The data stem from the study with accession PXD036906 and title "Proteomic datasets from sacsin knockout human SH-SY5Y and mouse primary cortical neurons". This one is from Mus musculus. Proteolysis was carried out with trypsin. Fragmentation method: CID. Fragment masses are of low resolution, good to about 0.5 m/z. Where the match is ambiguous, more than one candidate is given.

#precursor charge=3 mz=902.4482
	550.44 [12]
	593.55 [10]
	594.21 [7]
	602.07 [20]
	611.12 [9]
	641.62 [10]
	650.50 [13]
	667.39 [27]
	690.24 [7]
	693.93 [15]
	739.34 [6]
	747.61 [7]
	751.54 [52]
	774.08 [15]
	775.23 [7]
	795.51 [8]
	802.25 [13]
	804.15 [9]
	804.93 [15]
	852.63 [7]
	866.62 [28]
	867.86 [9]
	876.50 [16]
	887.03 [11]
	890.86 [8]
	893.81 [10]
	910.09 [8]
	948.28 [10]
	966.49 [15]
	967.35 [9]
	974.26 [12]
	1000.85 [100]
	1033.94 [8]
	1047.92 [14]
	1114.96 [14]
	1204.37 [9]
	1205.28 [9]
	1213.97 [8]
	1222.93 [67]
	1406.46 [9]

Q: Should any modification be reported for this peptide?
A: Yes. Mods: a TMT 6/10/11-plex tag on the N-terminus.

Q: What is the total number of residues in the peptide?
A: The peptide is 22 residues long.

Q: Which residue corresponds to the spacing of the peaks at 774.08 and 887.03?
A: Gap: 112.95 | Match: leucine or isoleucine (L/I) | Residue mass: 113.08

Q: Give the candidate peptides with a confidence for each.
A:
1) [TMT6plex]-RAPLATMESLSDTESLYSFDSR	0.99

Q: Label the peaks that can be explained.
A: {"611.12": "y5", "774.08": "y6", "887.03": "y7", "974.26": "y8", "1204.37": "y10", "1406.46": "y12", "804.15": "y14++", "667.39": "b4", "550.44": "b8++", "650.50": "b10++", "693.93": "b11++", "751.54": "b12++", "802.25": "b13++", "866.62": "b14++", "910.09": "b15++", "966.49": "b16++", "1047.92": "b17++", "1222.93": "b20++", "775.23": "y6 13C"}

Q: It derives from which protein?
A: Diacylglycerol lipase-alpha (Dagla, Q6WQJ1), residues 776 to 797.